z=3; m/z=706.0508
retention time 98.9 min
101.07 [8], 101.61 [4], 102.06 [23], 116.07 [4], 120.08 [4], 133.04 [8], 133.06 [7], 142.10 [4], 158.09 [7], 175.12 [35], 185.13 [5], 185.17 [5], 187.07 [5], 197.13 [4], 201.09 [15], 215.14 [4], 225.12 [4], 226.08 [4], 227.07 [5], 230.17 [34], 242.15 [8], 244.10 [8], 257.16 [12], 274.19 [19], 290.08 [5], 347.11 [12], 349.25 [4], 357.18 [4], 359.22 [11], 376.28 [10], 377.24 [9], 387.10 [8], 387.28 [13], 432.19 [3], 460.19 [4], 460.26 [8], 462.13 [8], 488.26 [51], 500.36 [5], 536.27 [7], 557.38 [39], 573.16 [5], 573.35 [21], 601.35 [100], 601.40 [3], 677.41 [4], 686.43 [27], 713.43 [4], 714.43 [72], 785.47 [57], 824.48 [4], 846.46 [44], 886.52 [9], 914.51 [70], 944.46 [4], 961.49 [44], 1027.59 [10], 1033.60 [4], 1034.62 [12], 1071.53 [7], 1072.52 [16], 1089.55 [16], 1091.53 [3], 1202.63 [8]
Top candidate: [TMT6plex]-EELIAELQDC[Carbamidomethyl]EGLIVR
Assignment confidence: 99%
Formula: C88[13C]4H155N22[15N]O31S; Precursor error: +10.4 ppm; Protein: D-3-phosphoglycerate dehydrogenase (Phgdh, Q61753); Precursor neutral mass: 2115.131 Da; Residues whose order the peaks leave open: none
Peaks accounted for: 101.07: imm(Q); 102.06: imm(E); 133.04: imm(C(cam)); 158.09: y1-NH3; 175.12: y1; 185.13: int. IA; 187.07: int. EG; 201.09: int. AE; 230.17: whole tag; 242.15: int. LQ; 244.10: int. QD; 257.16: y2-NH3; 274.19: y2; 290.08: int. C[Carbamidomethyl]E; 347.11: int. C[Carbamidomethyl]EG; 357.18: int. LQD; 359.22: b1; 387.28: y3; 460.19: int. C[Carbamidomethyl]EGL; 460.26: a2; 462.13: int. DC[Carbamidomethyl]EG; 488.26: b2; 500.36: y4; 536.27: y9-H2O(2+); 557.38: y5; 573.35: a3; 601.35: b3; 686.43: y6; 714.43: b4; 785.47: b5; 846.46: y7; 886.52: a6; 914.51: b6; 944.46: y8-NH3; 961.49: y8; 1027.59: b7; 1071.53: y9-H2O; 1072.52: y9-NH3; 1089.55: y9; 1202.63: y10

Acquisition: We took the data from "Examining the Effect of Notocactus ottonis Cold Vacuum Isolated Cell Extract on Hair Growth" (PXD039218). Recorded for this sample: organism: Mus musculus; material: skin; treatment: vehicle (propylene glycol, ethanol, water); time: 1 week; fraction: 4. Enzyme used for proteolysis: trypsin. These are HCD spectra acquired on Q Exactive.